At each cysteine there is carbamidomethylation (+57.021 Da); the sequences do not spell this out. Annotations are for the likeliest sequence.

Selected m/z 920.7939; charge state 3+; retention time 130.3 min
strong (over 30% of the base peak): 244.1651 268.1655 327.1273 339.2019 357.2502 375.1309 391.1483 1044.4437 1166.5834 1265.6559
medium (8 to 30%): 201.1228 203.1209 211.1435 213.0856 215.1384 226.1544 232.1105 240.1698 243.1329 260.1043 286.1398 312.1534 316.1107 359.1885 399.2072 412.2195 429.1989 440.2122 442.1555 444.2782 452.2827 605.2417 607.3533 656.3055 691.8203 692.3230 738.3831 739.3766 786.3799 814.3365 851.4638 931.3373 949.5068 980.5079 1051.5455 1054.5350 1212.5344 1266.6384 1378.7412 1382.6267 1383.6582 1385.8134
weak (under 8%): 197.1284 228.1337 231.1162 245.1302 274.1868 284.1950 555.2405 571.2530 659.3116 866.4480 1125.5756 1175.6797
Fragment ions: y2 +PK at 244.1651; y3 +L at 357.2502; y4 +S at 444.2782; y5 +Y at 607.3533; y6 +M at 738.3831; y7 +L at 851.4638; y8 +E at 980.5079; y9 +A at 1051.5455; y10 +D at 1166.5834; y11 +V at 1265.6559; y12 +I at 1378.7412; b2 +MV at 231.1162; b3 +C at 391.1483; b5 +VD at 605.2417; b9 at 1044.4437; b11 +PA at 1212.5344; b13 +VA at 1382.6267; y2-H2O at 226.1544; a2 at 203.1209; SL internal at 201.1228; IP internal at 211.1435; DP internal at 213.0856; EL-CO internal at 215.1384; VC-CO internal at 232.1105; EL internal at 243.1329; LM internal at 245.1302; VC internal at 260.1043; PAV internal at 268.1655; VAI internal at 284.1950; VDA internal at 286.1398; VDP internal at 312.1534; DAE internal at 316.1107; DPN internal at 327.1273; PAVA internal at 339.2019; CVD internal at 375.1309; DAEL internal at 429.1989; PNDI internal at 440.2122; DPND internal at 442.1555; PAVAI internal at 452.2827
Interpretation: MVCVDPNDIPAVAIVDAELMYSLPK [99%]
Theoretical neutral mass: 2759.3584 Da; Mass error: +0.5 ppm; Bond coverage: 16 of 24

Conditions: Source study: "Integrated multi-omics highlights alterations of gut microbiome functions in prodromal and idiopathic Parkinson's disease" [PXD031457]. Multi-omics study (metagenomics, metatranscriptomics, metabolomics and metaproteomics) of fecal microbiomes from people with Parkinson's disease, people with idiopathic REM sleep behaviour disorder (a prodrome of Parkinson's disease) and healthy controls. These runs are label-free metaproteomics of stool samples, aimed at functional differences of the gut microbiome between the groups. Sample conditions: organism: human gut metagenome; material: feces. Digestion: trypsin. Spectra from Q Exactive HF.